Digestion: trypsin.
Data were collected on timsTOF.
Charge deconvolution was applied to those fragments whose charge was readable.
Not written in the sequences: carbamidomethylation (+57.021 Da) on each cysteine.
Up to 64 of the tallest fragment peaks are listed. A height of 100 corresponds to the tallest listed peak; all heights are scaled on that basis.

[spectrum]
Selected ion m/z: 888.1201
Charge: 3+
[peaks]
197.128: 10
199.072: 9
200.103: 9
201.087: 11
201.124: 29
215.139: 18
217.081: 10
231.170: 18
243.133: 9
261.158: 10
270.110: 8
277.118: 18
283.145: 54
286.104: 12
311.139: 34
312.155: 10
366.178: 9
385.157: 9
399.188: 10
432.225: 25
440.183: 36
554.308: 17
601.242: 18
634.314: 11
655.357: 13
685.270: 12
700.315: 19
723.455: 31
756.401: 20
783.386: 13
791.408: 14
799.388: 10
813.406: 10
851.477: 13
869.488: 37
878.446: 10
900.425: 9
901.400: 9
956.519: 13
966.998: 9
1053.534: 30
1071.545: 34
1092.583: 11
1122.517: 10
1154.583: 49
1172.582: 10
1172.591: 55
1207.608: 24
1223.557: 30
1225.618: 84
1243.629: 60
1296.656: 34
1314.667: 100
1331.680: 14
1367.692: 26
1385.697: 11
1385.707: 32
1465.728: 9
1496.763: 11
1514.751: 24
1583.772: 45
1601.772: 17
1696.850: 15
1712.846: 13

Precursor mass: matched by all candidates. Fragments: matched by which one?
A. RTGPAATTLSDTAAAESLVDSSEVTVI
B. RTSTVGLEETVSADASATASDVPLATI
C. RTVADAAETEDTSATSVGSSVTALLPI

The answer is A.

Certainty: 99%
Matched peaks: 231.170 is y2+ +VI | 554.308 is b6+ | 655.357 is b7+ +T | 756.401 is b8+ +T | 869.488 is b9+ +L | 956.519 is b10+ +S | 1071.545 is b11+ +D | 1172.591 is b12+ +T | 1243.629 is b13+ +A | 1314.667 is b14+ +A | 1385.707 is b15+ +A | 1514.751 is b16+ +E | 1601.772 is b17+ +S | 851.477 is b9-H2O+ | 1053.534 is b11-H2O+ | 1154.583 is b12-H2O+ | 1225.618 is b13-H2O+ | 1296.656 is b14-H2O+ | 1367.692 is b15-H2O+ | 1583.772 is b17-H2O+ | 1696.850 is b18-H2O+ | 1331.680 is parent++ | 197.128 is int(TL-H2O) | 199.072 is int(DT-H2O) | 201.087 is int(AE) | 201.124 is int(LS) | 215.139 is int(TL) | 217.081 is int(DT)